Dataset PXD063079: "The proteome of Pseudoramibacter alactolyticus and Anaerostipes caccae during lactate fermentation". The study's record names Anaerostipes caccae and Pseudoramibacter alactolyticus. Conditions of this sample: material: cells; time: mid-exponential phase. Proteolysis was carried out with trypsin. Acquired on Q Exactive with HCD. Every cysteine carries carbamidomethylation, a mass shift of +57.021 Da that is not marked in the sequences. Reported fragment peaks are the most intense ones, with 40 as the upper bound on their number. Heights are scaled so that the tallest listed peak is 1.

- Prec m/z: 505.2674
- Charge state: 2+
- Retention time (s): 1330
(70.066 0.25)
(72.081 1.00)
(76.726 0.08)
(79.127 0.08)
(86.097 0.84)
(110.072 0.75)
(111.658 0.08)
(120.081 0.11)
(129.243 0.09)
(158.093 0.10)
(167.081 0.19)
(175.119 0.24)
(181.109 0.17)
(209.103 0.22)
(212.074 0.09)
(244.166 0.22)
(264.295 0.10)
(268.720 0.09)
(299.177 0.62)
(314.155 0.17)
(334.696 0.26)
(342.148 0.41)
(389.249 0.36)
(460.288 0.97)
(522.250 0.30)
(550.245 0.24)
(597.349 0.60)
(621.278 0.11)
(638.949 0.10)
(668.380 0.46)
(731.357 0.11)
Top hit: (-17.03)-QMVAHALTR
ID confidence: almost certain
Modified residues: cyclisation to pyroglutamate on the N-terminus
Calculated mass: 1008.5175 Da
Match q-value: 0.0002
From protein: Acyl-CoA dehydrogenase, C-terminal domain protein (ANACAC_01346, B0MCQ4)
Taxon: Anaerostipes caccae
Annotation: 72.081 -> imm V; 86.097 -> imm L/I; 110.072 -> imm H; 158.093 -> y1-NH3; 175.119 -> y1; 181.109 -> int AH-CO; 209.103 -> int AH; 299.177 -> y5++; 314.155 -> a3; 334.696 -> y6++; 342.148 -> b3; 389.249 -> y3; 460.288 -> y4; 522.250 -> a5; 550.245 -> b5; 597.349 -> y5; 621.278 -> b6; 668.380 -> y6